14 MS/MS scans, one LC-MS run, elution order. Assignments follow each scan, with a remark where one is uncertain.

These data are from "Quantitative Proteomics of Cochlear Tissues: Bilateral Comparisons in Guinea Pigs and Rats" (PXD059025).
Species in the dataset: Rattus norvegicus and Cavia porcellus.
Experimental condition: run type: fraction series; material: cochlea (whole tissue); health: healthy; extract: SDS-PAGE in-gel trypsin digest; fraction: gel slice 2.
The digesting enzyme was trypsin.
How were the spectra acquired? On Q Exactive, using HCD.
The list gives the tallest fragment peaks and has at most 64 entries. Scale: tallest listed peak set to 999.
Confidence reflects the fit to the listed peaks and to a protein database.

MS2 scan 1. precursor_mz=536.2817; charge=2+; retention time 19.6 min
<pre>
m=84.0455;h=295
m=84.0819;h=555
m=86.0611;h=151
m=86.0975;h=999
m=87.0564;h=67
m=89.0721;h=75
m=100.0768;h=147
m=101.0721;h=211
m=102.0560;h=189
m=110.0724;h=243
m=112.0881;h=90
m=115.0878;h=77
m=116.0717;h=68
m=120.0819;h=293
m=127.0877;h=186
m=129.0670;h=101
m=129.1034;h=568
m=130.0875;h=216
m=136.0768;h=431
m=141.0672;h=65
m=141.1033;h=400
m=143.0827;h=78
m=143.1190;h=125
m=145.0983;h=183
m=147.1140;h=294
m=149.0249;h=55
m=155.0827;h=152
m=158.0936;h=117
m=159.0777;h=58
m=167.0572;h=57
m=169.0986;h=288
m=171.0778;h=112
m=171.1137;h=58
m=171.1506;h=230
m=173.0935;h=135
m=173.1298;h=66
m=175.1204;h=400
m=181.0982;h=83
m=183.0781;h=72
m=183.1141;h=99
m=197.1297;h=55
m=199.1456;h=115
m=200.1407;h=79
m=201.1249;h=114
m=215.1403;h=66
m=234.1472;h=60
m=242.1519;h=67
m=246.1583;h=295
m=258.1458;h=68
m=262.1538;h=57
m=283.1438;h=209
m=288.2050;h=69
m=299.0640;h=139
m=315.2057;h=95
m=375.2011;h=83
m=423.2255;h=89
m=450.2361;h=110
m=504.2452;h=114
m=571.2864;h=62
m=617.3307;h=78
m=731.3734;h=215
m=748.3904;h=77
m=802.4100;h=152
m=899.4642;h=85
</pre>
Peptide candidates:
  ATPANLEEAR - 0.99
Modified residues: none; Monoisotopic mass: 1070.5356 Da; Bond coverage: 8 of 9; Precursor neutral mass: 1070.549 Da
Fragment matches: 84.0455 = imm E-18; 86.0975 = imm L/I; 87.0564 = imm N; 102.0560 = imm E; 112.0881 = imm R-17; 145.0983 = a2; 155.0827 = b2-18; 158.0936 = y1-17; 173.0935 = b2; 175.1204 = y1; 242.1519 = a3; 246.1583 = y2; 283.1438 = internal PAN; 375.2011 = y3; 450.2361 = y8^2+; 504.2452 = y4; 617.3307 = y5; 731.3734 = y6; 802.4100 = y7; 899.4642 = y8

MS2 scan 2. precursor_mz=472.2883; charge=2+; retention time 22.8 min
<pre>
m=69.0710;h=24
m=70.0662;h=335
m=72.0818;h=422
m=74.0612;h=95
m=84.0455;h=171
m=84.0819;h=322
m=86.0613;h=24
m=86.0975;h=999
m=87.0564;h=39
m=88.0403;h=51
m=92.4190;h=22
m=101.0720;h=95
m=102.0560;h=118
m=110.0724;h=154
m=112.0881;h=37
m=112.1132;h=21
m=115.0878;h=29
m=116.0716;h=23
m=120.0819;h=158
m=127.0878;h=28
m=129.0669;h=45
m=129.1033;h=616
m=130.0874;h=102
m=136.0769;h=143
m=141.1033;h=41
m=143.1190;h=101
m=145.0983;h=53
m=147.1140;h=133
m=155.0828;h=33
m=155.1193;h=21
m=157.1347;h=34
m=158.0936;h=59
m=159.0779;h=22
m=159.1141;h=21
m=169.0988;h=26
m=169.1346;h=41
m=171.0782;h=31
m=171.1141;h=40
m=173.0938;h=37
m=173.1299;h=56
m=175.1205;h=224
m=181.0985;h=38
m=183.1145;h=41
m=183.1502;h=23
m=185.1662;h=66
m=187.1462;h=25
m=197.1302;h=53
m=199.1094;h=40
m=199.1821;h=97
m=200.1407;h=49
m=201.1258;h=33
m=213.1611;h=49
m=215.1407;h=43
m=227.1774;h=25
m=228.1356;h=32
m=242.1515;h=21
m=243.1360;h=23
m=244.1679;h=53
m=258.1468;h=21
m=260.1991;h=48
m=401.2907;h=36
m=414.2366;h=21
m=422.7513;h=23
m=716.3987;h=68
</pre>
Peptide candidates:
  VKAEDLLR - 0.95
Modified residues: none; Monoisotopic mass: 942.5498 Da; Bond coverage: 4 of 7; Precursor neutral mass: 942.562 Da
Fragment matches: 72.0818 = imm V; 84.0455 = imm E-18; 84.0819 = imm K-17; 86.0975 = imm L/I; 88.0403 = imm D; 102.0560 = imm E; 112.0881 = imm R-17; 158.0936 = y1-17; 175.1205 = y1; 401.2907 = y3; 414.2366 = y7-17^2+; 422.7513 = y7^2+; 716.3987 = y6

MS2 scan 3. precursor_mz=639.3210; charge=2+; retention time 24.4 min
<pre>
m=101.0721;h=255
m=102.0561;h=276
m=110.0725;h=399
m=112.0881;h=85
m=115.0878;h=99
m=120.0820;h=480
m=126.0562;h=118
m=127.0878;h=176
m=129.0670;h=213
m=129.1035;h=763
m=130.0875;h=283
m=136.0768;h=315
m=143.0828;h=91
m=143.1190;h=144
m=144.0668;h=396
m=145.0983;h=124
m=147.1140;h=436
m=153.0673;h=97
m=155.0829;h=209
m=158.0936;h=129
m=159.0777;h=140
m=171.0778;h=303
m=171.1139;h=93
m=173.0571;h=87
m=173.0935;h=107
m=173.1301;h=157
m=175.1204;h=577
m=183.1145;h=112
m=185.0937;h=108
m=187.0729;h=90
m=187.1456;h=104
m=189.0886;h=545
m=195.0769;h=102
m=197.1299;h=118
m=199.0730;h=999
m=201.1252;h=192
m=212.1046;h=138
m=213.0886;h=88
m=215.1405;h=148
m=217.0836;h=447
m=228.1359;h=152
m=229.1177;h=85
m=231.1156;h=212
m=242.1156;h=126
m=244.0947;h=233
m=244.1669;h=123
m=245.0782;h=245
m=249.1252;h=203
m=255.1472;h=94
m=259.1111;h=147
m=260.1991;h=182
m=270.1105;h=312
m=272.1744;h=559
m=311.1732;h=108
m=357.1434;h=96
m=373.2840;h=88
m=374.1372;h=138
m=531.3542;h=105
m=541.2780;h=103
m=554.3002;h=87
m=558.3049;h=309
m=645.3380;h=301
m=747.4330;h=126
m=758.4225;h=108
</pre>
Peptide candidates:
  DTAGDASESALLK - 0.99
Modified residues: none; Monoisotopic mass: 1276.6147 Da; Bond coverage: 6 of 12; Precursor neutral mass: 1276.627 Da
Fragment matches: 102.0561 = imm E; 129.1035 = y1-18; 130.0875 = y1-17; 147.1140 = y1; 189.0886 = a2; 199.0730 = b2-18; 217.0836 = b2; 244.0947 = internal AGD; 260.1991 = y2; 270.1105 = b3-18; 373.2840 = y3; 531.3542 = y5; 747.4330 = y7

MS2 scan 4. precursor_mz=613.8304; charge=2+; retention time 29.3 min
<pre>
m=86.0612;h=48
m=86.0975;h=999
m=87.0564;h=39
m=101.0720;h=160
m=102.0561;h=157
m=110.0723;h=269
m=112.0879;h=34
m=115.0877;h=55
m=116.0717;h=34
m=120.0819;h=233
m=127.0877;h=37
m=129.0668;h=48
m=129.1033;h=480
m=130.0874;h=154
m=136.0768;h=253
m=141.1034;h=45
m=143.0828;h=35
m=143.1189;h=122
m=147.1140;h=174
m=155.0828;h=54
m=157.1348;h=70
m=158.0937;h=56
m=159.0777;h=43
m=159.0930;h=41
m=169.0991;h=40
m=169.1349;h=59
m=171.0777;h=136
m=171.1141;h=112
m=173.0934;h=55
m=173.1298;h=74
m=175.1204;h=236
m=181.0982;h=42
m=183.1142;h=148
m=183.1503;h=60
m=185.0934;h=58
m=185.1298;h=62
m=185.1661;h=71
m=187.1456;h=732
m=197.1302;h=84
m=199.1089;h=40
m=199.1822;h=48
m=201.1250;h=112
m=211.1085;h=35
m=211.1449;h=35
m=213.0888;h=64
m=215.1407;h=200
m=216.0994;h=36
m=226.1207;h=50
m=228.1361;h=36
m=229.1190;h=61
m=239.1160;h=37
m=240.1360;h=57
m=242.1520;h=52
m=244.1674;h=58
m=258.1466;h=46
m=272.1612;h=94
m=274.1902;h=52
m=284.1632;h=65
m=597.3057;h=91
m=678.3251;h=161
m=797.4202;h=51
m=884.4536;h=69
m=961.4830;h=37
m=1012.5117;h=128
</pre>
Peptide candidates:
  TLGAAEHC(cam)IVR - 0.95
Modified residues: carbamidomethylation on C8; Monoisotopic mass: 1225.6237 Da; Bond coverage: 5 of 10; Precursor neutral mass: 1225.646 Da
Fragment matches: 86.0975 = imm L/I; 101.0720 = internal GA-28; 102.0561 = imm E; 110.0723 = imm H; 112.0879 = imm R-17; 115.0877 = internal AA-28; 129.0668 = internal GA; 143.0828 = internal AA; 143.1189 = internal LG-28; 158.0937 = y1-17; 171.1141 = internal LG; 175.1204 = y1; 187.1456 = a2; 197.1302 = b2-18; 215.1407 = b2; 242.1520 = internal LGA; 244.1674 = a3; 272.1612 = b3; 274.1902 = y2; 884.4536 = y7; 1012.5117 = y9

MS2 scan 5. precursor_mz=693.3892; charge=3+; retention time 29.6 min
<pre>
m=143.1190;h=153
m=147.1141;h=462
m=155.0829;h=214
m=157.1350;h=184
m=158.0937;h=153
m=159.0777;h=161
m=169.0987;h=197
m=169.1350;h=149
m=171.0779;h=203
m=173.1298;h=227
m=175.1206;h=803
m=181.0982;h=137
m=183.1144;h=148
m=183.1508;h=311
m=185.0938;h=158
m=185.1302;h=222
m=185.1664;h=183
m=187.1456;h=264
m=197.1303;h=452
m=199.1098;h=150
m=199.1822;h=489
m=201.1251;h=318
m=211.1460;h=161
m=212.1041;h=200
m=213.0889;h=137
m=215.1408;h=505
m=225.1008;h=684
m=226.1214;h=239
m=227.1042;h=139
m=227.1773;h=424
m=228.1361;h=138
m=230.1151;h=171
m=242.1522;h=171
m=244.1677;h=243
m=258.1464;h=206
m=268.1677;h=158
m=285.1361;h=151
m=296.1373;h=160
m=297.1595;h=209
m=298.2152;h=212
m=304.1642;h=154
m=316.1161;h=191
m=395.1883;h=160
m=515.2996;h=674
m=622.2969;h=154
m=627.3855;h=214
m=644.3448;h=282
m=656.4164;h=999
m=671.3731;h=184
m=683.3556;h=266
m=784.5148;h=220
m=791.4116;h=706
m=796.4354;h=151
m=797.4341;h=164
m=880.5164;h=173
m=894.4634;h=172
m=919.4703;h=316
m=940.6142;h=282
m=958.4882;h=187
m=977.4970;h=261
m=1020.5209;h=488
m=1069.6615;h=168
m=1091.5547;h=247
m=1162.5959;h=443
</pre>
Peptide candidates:
  SHAEDLKDLEGVKPAVLTR - 0.90
Modified residues: none; Monoisotopic mass: 2077.1168 Da; Bond coverage: 7 of 18; Precursor neutral mass: 2077.146 Da
Fragment matches: 158.0937 = y1-17; 175.1206 = y1; 225.1008 = b2; 296.1373 = b3; 656.4164 = y6; 784.5148 = y7; 940.6142 = y9; 1069.6615 = y10

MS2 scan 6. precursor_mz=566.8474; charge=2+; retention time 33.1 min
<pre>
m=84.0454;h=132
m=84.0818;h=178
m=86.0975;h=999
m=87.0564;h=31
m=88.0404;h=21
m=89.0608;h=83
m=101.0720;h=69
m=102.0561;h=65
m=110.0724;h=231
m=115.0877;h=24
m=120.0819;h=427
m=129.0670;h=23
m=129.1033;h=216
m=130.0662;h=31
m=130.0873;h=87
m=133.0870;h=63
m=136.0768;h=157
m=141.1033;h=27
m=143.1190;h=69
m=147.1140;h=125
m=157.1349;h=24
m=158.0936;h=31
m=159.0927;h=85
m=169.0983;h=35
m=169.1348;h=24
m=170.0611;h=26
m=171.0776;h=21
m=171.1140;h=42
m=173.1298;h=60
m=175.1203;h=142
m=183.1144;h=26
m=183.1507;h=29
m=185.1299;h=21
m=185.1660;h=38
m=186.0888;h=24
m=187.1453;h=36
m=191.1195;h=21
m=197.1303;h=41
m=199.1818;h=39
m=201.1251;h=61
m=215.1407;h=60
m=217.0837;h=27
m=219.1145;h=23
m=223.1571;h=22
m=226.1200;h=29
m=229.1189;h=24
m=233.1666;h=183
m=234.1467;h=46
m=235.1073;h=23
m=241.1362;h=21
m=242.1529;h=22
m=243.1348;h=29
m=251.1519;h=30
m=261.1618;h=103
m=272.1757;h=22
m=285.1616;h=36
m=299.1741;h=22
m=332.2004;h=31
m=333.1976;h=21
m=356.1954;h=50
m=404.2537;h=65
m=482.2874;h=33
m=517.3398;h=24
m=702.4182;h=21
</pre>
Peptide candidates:
  IFAVNAIGISK - 0.80
Precursor neutral mass: 1131.680 Da
Fragment matches: 84.0818 = imm K-17; 86.0975 = imm L/I; 87.0564 = imm N; 120.0819 = imm F; 129.1033 = y1-18; 130.0873 = y1-17; 143.1190 = internal AV-28; 147.1140 = y1; 157.1349 = internal AI-28; 158.0936 = internal NA-28; 171.1140 = internal AV; 173.1298 = internal IS-28; 183.1144 = internal IS-18; 185.1299 = internal AI; 186.0888 = internal NA; 191.1195 = internal FA-28; 201.1251 = internal IS; 219.1145 = internal FA; 233.1666 = a2; 234.1467 = y2; 242.1529 = internal AIG; 261.1618 = b2; 299.1741 = internal NAI; 332.2004 = b3; 356.1954 = internal AVNA; 404.2537 = y4; 517.3398 = y5; 702.4182 = y7

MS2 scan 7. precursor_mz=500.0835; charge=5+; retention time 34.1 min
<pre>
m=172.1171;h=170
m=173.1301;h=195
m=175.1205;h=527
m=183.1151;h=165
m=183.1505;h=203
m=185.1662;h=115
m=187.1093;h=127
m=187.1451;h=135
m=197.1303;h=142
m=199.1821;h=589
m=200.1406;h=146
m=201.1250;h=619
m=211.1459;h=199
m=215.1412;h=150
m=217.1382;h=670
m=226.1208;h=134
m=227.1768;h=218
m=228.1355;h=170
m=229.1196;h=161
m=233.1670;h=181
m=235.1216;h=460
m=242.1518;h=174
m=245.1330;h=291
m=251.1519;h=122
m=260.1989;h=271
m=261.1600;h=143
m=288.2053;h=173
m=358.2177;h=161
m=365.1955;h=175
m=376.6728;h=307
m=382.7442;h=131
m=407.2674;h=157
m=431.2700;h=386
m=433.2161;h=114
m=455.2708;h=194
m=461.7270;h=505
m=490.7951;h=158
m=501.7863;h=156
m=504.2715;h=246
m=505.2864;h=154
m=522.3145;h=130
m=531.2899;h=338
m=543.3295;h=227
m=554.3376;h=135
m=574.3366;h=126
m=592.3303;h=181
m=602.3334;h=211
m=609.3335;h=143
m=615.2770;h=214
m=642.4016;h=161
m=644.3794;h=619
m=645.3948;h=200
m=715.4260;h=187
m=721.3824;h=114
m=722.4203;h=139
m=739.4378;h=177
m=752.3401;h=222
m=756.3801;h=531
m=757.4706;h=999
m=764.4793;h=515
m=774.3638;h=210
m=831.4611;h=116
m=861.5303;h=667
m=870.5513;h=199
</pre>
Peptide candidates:
  RAEEEHLGILGPLIHADVGDKVK - 0.90
Modified residues: none; Monoisotopic mass: 2495.3496 Da; Bond coverage: 6 of 22; Precursor neutral mass: 2495.381 Da
Fragment matches: 376.6728 = b6^2+; 433.2161 = b7^2+; 461.7270 = b8^2+; 615.2770 = b5; 645.3948 = y6; 722.4203 = y14-18^2+; 752.3401 = b6; 831.4611 = y8

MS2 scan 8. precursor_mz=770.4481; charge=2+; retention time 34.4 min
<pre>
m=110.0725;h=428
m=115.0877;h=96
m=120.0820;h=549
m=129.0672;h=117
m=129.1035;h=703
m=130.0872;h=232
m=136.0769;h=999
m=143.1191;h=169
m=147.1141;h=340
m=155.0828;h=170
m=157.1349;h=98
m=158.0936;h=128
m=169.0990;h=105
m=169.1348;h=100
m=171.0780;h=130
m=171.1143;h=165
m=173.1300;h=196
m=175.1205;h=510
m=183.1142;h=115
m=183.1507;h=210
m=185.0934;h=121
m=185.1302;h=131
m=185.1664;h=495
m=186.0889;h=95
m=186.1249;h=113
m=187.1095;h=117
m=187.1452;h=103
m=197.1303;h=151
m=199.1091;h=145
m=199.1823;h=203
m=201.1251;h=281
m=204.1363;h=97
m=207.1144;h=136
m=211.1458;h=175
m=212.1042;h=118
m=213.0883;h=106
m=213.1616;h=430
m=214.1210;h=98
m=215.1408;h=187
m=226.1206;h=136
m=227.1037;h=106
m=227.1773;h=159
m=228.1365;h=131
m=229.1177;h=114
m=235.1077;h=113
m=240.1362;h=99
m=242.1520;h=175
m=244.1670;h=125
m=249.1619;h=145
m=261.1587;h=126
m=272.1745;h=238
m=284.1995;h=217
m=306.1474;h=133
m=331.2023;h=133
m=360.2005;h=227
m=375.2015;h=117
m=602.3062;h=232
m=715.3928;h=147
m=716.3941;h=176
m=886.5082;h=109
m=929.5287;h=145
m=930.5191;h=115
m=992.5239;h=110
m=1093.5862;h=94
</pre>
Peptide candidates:
  KSEPLVGIILDNGGK - 0.90
Modified residues: none; Monoisotopic mass: 1538.8668 Da; Bond coverage: 6 of 14; Precursor neutral mass: 1538.882 Da
Fragment matches: 129.1035 = y1-18; 130.0872 = y1-17; 147.1141 = y1; 186.1249 = y2-18; 187.1095 = y2-17; 199.1091 = b2-17; 204.1363 = y2; 261.1587 = y3; 375.2015 = y4; 716.3941 = y7; 886.5082 = y9

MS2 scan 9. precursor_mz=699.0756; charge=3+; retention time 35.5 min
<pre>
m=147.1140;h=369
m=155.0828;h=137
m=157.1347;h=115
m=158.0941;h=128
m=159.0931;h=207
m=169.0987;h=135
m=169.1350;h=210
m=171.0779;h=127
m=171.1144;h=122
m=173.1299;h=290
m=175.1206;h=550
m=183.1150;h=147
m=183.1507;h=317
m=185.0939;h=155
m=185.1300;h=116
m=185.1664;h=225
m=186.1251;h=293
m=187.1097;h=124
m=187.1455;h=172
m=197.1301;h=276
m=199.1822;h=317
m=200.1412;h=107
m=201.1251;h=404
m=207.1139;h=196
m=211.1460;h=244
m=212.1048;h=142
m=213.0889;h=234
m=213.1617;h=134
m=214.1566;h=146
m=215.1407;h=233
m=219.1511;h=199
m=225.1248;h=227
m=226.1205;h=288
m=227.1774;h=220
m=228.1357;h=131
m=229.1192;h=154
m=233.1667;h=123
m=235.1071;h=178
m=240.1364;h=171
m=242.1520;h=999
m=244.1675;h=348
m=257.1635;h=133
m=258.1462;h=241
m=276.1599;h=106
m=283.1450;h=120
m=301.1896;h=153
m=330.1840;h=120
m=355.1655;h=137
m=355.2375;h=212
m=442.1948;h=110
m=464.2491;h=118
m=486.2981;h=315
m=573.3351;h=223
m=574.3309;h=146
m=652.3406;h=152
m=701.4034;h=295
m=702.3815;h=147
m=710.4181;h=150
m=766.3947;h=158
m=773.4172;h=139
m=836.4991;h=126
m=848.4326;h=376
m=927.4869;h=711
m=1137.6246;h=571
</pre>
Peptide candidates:
  IQILSFAGKPLPQESPIEK - 0.90
Modified residues: none; Monoisotopic mass: 2094.1725 Da; Bond coverage: 9 of 18; Precursor neutral mass: 2094.205 Da
Fragment matches: 147.1140 = y1; 214.1566 = a2; 225.1248 = b2-17; 242.1520 = b2; 257.1635 = internal AGK; 258.1462 = y2-18; 276.1599 = y2; 355.1655 = internal PQE; 355.2375 = b3; 442.1948 = internal PQES; 464.2491 = y8^2+; 486.2981 = y4; 573.3351 = y5; 652.3406 = internal PLPQES; 702.3815 = y6; 927.4869 = y8; 1137.6246 = y10

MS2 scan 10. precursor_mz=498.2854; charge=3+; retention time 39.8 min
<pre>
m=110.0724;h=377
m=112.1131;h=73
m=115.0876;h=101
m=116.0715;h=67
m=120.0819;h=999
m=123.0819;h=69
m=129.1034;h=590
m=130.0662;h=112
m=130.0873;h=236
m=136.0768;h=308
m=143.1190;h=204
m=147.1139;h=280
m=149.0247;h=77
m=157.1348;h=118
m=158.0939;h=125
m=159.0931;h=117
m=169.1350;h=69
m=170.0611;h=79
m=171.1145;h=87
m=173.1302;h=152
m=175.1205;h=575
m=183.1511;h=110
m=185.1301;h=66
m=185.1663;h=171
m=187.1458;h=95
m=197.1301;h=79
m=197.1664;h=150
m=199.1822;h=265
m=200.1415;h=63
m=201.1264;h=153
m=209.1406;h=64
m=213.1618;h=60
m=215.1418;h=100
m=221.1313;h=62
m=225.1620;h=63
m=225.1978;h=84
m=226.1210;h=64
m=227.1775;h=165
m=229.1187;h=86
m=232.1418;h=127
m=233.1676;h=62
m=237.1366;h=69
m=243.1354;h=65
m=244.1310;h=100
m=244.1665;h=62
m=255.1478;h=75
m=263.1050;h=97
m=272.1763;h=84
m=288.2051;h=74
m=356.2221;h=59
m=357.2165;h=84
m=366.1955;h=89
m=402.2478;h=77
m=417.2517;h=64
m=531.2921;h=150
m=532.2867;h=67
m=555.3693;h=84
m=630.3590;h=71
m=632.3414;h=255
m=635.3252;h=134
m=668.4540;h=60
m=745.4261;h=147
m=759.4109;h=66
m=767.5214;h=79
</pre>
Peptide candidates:
  KDFMILLTNLER - 0.99
Modified residues: none; Monoisotopic mass: 1491.8119 Da; Bond coverage: 7 of 11; Precursor neutral mass: 1491.834 Da
Fragment matches: 120.0819 = imm F; 158.0939 = y1-17; 175.1205 = y1; 226.1210 = b2-18; 244.1310 = b2; 366.1955 = b6-17^2+; 417.2517 = y3; 531.2921 = y4; 632.3414 = y5; 635.3252 = b5; 745.4261 = y6

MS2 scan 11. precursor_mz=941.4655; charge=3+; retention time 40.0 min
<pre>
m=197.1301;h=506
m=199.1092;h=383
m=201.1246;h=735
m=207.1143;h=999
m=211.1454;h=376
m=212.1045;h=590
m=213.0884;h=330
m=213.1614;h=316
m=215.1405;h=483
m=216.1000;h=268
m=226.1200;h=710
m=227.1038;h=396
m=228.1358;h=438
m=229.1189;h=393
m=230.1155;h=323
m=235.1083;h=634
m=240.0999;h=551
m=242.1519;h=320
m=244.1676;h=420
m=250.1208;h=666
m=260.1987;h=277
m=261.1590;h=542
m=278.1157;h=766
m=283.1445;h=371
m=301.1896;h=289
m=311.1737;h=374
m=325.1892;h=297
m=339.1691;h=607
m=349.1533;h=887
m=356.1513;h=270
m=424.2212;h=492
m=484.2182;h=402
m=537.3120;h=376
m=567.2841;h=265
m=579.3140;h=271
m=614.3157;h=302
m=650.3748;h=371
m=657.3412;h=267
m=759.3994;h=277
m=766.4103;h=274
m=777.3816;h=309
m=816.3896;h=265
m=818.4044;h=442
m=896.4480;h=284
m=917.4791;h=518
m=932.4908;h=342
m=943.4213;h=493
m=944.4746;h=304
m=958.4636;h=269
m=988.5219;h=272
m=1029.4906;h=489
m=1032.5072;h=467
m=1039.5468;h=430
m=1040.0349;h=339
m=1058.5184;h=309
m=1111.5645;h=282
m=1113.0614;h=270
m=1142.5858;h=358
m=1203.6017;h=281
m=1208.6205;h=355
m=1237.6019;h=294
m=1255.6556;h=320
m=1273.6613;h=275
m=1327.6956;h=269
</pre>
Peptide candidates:
  AYNYVGQEVDGYHAFQTLTQIYNK - 0.90
Modified residues: none; Monoisotopic mass: 2821.3348 Da; Bond coverage: 7 of 23; Precursor neutral mass: 2821.375 Da
Fragment matches: 207.1143 = a2; 235.1083 = b2; 261.1590 = y2; 349.1533 = b3; 424.2212 = y3; 537.3120 = y4; 766.4103 = y6; 1237.6019 = y21^2+; 1255.6556 = y10

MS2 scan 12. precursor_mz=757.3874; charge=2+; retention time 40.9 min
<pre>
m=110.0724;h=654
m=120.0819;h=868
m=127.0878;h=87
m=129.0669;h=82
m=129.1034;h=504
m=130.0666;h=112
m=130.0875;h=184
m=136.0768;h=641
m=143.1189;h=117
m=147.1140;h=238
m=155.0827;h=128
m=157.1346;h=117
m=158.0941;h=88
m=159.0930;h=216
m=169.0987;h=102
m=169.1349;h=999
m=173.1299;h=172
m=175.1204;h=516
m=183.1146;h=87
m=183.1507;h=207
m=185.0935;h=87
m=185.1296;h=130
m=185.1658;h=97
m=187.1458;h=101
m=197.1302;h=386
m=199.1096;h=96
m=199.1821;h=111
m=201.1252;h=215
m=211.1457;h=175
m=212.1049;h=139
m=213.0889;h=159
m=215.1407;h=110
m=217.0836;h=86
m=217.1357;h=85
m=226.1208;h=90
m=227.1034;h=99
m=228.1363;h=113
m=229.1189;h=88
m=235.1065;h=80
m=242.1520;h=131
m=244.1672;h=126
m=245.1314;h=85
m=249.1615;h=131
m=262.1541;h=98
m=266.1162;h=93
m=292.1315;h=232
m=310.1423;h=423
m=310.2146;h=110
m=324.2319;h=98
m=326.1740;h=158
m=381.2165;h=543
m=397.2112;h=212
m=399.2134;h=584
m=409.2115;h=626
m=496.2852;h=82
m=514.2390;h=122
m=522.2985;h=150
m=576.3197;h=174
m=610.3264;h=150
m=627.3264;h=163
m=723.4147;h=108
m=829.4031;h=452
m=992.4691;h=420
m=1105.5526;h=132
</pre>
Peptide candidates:
  (pyro)-QTPVLYAMLDHSR - 0.99
Modified residues: cyclisation to pyroglutamate on the N-terminus; Monoisotopic mass: 1512.7395 Da; Bond coverage: 10 of 12; Precursor neutral mass: 1512.760 Da
Fragment matches: 110.0724 = imm H; 136.0768 = imm Y; 158.0941 = y1-17; 175.1204 = y1; 185.0935 = a2; 213.0889 = b2; 262.1541 = y2; 292.1315 = b3-18; 310.1423 = b3; 310.2146 = internal PVL; 381.2165 = a4; 399.2134 = y3; 409.2115 = b4; 514.2390 = y4; 522.2985 = b5; 627.3264 = y5; 829.4031 = y7; 992.4691 = y8; 1105.5526 = y9

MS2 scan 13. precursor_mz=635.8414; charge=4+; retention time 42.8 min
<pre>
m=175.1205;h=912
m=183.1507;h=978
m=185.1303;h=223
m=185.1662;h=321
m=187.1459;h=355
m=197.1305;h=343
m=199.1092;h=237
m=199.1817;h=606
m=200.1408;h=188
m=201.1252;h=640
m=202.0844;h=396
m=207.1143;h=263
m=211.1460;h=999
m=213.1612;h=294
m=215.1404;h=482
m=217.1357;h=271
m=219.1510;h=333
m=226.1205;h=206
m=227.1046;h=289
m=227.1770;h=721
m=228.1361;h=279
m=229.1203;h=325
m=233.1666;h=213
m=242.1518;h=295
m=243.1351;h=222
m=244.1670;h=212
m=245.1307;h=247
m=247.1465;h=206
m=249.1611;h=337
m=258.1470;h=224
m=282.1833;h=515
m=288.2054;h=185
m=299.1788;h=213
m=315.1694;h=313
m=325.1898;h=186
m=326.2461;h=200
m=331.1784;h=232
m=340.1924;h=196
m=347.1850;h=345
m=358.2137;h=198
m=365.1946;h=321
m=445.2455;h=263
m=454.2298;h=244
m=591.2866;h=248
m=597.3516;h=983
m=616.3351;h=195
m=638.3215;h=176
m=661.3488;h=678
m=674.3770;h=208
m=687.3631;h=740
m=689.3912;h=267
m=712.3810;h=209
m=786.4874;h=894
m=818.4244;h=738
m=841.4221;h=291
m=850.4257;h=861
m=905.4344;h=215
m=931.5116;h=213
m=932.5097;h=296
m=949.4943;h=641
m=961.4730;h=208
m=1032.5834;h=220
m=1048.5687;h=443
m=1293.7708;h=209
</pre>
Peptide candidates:
  NLHPLNELFPLAYIEDPKM(ox)NR - 0.90
Modified residues: oxidation on M19; Monoisotopic mass: 2539.2893 Da; Bond coverage: 8 of 20; Precursor neutral mass: 2539.336 Da
Fragment matches: 175.1205 = y1; 200.1408 = a2; 228.1361 = b2; 299.1788 = y5-64^2+; 331.1784 = y5^2+; 347.1850 = b3-18; 365.1946 = b3; 591.2866 = y9^2+; 597.3516 = y5-64; 661.3488 = y5; 712.3810 = y6-64; 818.4244 = b7; 841.4221 = y7-64; 905.4344 = y7; 931.5116 = b8

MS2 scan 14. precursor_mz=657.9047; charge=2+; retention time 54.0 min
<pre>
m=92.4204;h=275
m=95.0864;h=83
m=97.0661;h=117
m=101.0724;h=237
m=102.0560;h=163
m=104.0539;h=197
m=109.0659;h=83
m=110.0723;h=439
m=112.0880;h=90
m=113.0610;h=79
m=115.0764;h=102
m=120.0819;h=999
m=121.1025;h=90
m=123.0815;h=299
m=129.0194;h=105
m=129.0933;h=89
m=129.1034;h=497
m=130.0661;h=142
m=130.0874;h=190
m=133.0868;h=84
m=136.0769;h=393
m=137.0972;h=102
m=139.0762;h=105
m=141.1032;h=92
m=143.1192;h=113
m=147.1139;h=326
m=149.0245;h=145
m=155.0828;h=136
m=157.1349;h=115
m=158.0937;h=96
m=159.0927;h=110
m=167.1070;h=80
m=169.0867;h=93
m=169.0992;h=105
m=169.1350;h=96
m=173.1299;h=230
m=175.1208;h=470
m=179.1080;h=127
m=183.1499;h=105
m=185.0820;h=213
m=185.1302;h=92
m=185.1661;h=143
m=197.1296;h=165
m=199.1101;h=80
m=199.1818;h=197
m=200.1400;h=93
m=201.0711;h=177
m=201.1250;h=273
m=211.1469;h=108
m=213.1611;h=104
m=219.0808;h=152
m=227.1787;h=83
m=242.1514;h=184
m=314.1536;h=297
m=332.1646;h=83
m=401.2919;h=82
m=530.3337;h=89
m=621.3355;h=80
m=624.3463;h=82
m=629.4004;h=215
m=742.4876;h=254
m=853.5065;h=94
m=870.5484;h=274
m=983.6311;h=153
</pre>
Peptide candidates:
  MSLLQLVEILR - 0.99
Modified residues: none; Monoisotopic mass: 1313.7741 Da; Bond coverage: 8 of 10; Precursor neutral mass: 1313.795 Da
Fragment matches: 101.0724 = imm Q; 102.0560 = imm E; 104.0539 = imm M; 112.0880 = imm R-17; 158.0937 = y1-17; 175.1208 = y1; 201.0711 = b2-18; 219.0808 = b2; 314.1536 = b3-18; 332.1646 = b3; 401.2919 = y3; 530.3337 = y4; 629.4004 = y5; 742.4876 = y6; 853.5065 = y7-17; 870.5484 = y7; 983.6311 = y8